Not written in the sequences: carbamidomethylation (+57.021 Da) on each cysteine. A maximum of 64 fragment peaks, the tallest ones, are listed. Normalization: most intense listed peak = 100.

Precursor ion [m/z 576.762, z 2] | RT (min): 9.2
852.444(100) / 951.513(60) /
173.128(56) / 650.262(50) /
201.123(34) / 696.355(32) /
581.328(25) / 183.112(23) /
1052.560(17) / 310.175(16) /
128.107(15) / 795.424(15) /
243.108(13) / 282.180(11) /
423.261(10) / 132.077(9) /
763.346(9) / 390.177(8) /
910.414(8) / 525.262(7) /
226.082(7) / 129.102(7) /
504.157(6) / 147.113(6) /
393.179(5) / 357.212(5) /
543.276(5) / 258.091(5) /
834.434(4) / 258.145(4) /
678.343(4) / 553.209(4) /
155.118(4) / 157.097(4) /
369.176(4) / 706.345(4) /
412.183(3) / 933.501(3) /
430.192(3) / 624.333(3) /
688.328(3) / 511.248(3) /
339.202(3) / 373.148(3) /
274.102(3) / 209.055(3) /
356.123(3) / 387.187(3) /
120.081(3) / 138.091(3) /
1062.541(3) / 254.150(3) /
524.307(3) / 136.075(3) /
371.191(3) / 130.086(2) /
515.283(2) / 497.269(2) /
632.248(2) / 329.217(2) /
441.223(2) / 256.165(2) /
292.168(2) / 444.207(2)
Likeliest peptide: NQFIPCMDK
Reliability: very strong, 99%
Other contenders: none
Formula: C49H77N13O15S2
Calculated mass: 1151.5104 Da
Measured neutral mass: 1151.509 Da
Stretches of unproven order: N1-Q2, M7-D8
Marked peaks:
- imm. F, 120.08
- y1-H2O, 129.10
- y1-NH3, 130.09
- y1, 147.11
- b2-NH3, 226.08
- b2, 243.11
- b3-NH3, 373.15
- b3, 390.18
- y3, 393.18
- y4, 553.21
- y5-H2O, 632.25
- y5, 650.26
- y6, 763.35
- y7, 910.41

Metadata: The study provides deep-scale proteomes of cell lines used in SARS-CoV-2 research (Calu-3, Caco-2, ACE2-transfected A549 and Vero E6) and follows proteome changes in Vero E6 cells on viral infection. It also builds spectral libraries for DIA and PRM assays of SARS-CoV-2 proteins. Digestion: trypsin. Data acquired on Orbitrap Fusion Lumos.